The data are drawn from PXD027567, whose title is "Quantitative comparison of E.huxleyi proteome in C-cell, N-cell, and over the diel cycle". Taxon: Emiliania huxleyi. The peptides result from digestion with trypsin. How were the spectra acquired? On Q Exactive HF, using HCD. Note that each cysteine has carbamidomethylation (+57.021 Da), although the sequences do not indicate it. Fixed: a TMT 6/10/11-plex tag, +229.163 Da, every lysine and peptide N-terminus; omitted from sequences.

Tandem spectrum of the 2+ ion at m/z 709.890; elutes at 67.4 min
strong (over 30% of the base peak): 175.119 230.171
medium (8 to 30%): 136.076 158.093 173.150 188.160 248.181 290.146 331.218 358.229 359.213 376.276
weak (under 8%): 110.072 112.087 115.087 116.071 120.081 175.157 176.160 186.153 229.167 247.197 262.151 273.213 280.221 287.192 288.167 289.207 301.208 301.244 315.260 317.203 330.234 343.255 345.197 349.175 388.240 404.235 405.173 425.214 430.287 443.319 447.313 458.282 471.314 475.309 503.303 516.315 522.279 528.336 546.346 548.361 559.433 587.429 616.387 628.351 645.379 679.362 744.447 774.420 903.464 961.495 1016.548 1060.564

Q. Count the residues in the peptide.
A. The peptide is 11 residues long.

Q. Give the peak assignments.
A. 175.12 = y1 | 516.32 = y4 | 961.50 = y9 | 1060.56 = y10 | 359.21 = b1 | 458.28 = b2 | 774.42 = b6 | 903.46 = b7 | 1016.55 = b8 | 158.09 = y1-NH3 | 628.35 = b4-H2O | 331.22 = a1 | 430.29 = a2 | 112.09 = immonium R-NH3 | 230.17 = whole tag

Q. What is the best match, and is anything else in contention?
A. EVSTAGEIVER, 99%

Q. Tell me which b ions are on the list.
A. b1, b2, b6, b7 and b8.

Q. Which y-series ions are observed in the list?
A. y1, y4, y9 and y10.